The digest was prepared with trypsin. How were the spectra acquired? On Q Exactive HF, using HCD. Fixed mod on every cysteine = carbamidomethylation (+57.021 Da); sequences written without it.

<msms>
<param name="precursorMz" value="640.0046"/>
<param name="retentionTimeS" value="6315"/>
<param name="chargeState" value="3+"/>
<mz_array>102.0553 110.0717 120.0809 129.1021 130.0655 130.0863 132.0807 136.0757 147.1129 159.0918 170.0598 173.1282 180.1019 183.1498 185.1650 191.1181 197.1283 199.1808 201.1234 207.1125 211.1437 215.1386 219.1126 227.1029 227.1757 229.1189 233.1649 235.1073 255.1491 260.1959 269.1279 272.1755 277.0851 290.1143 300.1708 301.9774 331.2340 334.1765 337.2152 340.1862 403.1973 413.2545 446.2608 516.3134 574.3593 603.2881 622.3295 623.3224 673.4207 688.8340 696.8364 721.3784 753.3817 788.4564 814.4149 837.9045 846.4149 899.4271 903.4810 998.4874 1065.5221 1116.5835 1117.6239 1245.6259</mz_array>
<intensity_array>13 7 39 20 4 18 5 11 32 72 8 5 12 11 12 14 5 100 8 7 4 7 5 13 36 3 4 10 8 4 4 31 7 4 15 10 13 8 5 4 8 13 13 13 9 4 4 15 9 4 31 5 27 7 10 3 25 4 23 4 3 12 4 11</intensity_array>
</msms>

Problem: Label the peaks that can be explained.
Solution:
147.1129,y1
260.1959,y2
331.2340,y3
446.2608,y4
574.3593,y5
673.4207,y6
337.2152,y6^2
788.4564,y7
903.4810,y8
1116.5835,y10
1245.6259,y11
623.3224,y11^2
696.8364,y12^2
753.3817,y13^2
846.4149,y14^2
227.1757,b2
413.2545,b3
129.1021,y1-H2O
130.0863,y1-NH3
721.3784,y13-CH4SO^2
814.4149,y14-CH4SO^2
837.9045,y14-NH3^2
899.4271,b7-NH3
998.4874,b8-NH3
199.1808,a2
272.1755,internal LW-CO
277.0851,internal M[Oxidation]E
300.1708,internal LW
102.0553,imm(E)
159.0918,imm(W)

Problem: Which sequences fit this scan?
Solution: LLWLM[Oxidation]ENVDDVKDAIK
Certainty: confident, 99%

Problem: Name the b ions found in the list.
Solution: b2 and b3.

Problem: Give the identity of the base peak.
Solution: m/z 199.1808 represents a2, namely the first 2 residues (LL), charge 1+, minus CO.